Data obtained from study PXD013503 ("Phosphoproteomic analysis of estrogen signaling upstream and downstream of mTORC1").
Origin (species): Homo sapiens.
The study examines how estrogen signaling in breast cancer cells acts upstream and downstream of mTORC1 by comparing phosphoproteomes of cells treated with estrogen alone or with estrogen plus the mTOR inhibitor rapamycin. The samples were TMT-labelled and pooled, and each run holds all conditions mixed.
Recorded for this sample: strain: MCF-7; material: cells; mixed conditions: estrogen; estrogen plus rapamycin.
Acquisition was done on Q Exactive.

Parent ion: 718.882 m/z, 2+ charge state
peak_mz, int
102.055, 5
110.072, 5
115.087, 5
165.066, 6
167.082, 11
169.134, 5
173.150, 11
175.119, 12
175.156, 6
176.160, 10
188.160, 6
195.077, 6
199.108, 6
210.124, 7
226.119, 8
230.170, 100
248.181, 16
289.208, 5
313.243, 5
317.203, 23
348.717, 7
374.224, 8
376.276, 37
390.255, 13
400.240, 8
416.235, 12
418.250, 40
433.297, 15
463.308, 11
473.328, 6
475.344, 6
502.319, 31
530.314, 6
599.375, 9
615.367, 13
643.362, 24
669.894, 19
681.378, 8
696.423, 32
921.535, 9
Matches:
1) (+229.16)-STPQPPS(+79.97)GK(+229.16) | 99%
Modifications: a TMT 6/10/11-plex tag on the N-terminus, phosphorylation on S7 and a TMT 6/10/11-plex tag on K9 | Calculated monoisotopic mass: 1435.7478 Da | From protein: General transcription factor IIF subunit 1 (GTF2F1, P35269) | Position in protein: 436-444 | Measured neutral mass: 1435.749 Da | Order not fixed by the main ion series: P3-Q4, P5-S7
Peak annotations: 199.108 internal TP; 226.119 internal PQ; 230.170 cleaved tag; 289.208 a1; 317.203 b1; 348.717 y5-H3PO4^2; 376.276 y1; 390.255 a2; 400.240 b2-H2O; 418.250 b2; 433.297 y2; 502.319 y3-H3PO4; 599.375 y4-H3PO4; 615.367 a4; 643.362 b4; 669.894 prec-H3PO4^2; 696.423 y5-H3PO4; 921.535 y7-H3PO4